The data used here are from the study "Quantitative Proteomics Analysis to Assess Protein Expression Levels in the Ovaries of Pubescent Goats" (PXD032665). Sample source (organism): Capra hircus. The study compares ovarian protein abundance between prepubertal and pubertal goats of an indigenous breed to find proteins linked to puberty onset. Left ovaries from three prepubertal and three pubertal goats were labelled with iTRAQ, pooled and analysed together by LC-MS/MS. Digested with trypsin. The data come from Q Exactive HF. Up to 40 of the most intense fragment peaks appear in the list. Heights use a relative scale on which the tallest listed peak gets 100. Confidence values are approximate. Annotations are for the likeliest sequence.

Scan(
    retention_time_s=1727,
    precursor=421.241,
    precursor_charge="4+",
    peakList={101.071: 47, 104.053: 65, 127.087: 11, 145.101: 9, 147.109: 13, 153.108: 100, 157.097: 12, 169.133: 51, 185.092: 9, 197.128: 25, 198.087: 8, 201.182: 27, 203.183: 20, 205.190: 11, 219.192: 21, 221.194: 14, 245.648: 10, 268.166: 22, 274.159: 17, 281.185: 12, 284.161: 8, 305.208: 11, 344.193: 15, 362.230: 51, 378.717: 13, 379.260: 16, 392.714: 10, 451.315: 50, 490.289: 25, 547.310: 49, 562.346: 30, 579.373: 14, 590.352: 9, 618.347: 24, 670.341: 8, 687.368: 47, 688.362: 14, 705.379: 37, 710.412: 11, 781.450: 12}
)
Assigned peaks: 101.071 immonium Q; 104.053 immonium M; 157.097 int SP-CO; 169.133 int PV-CO; 185.092 int SP; 197.128 int PV; 268.166 int PVA; 284.161 int SPV; 305.208 cleaved tag; 362.230 b1; 451.315 y1; 490.289 b2; 547.310 b3; 562.346 y2-NH3; 579.373 y2; 590.352 a4; 618.347 b4; 687.368 b5-H2O; 705.379 b5; 710.412 y3; 781.450 y4
Candidate sequences:
* [iTRAQ8plex]-GQGASPVAMQK[iTRAQ8plex] (very strong, 99%)
Modifications: an iTRAQ 8-plex tag on the N-terminus and an iTRAQ 8-plex tag on K11
Elemental formula: C58[13C]14H124N20[15N]2O21S
Theoretical neutral mass: 1680.9442 Da
Cleavages seen: 9 of 10
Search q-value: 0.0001
Measured neutral mass: 1680.935 Da
Residues the ladder does not order: P6-V7